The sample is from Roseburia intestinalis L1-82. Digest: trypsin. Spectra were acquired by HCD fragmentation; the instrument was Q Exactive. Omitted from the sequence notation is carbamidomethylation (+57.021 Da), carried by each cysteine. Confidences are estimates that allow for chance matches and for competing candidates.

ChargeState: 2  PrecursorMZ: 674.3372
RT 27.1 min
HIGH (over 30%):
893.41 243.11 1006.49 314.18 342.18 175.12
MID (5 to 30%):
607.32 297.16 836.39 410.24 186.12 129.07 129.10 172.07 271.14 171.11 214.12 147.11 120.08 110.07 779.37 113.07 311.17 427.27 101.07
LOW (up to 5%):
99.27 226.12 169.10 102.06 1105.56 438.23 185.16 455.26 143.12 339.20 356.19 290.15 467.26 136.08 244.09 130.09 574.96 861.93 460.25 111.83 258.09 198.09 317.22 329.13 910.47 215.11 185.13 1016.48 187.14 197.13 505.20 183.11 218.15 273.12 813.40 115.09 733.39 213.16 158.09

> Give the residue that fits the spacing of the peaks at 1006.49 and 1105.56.
Peak-to-peak difference 99.07; matches valine (V), residue mass 99.07.

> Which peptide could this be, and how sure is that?
AGNVIGGGDFAVDR - 0.99

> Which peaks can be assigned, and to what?
101.07 -> a2, 120.08 -> imm(F), 129.07 -> b2, 143.12 -> int(IG-CO), 158.09 -> y1-NH3, 171.11 -> int(IG), 172.07 -> int(GN), 175.12 -> y1, 185.16 -> int(VI-CO), 186.12 -> int(NV-CO), 213.16 -> int(VI), 214.12 -> int(NV), 215.11 -> a3, 243.11 -> b3, 271.14 -> int(GNV), 273.12 -> y2-NH3, 290.15 -> y2, 314.18 -> a4, 342.18 -> b4, 427.27 -> a5, 438.23 -> b5-NH3, 455.26 -> b5, 460.25 -> y4, 607.32 -> y5, 779.37 -> y7, 836.39 -> y8, 893.41 -> y9, 1006.49 -> y10, 1105.56 -> y11

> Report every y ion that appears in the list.
y1, y2, y4, y5, y7, y8, y9, y10 and y11.